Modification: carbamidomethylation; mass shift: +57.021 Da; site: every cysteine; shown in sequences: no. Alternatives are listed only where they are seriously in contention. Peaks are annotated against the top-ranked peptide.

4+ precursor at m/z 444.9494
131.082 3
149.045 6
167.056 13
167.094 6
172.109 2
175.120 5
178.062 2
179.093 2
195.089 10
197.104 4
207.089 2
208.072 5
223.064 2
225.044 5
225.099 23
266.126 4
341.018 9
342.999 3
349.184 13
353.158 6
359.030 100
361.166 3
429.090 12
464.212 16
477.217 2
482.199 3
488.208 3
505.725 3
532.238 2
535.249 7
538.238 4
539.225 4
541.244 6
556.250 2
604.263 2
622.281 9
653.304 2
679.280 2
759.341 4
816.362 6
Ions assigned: 175.12 y1; 266.13 b2; 349.18 y3; 353.16 int(ASHG); 464.21 y4; 477.22 y9(2+); 535.25 y5; 556.25 y11(2+); 622.28 y6; 759.34 y7; 816.36 y8
Candidate sequences:
* HQEDRASHGHSADSSR - very high
Modifications: none
Theoretical neutral mass: 1775.7684 Da
Error: +0.1 ppm
Backbone bonds with an ion: 10 of 15
Protein match: Filaggrin (FLG, P20930)
Residues: 1312-1327
Protein's organism: Homo sapiens
Observed mass: 1775.768 Da
Residues whose order the peaks leave open: H1-Q2, E3-R5, A6-S7

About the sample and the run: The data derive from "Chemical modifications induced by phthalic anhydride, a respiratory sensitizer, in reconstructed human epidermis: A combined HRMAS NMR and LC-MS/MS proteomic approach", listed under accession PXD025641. Organism: Homo sapiens. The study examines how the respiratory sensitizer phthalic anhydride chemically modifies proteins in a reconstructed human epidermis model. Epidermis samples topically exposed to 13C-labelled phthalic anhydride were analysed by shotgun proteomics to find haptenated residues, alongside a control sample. Sample details: material: reconstructed human epidermis; treatment: phthalic anhydride (13C). Cleavage enzyme: trypsin. Recorded on Q Exactive HF.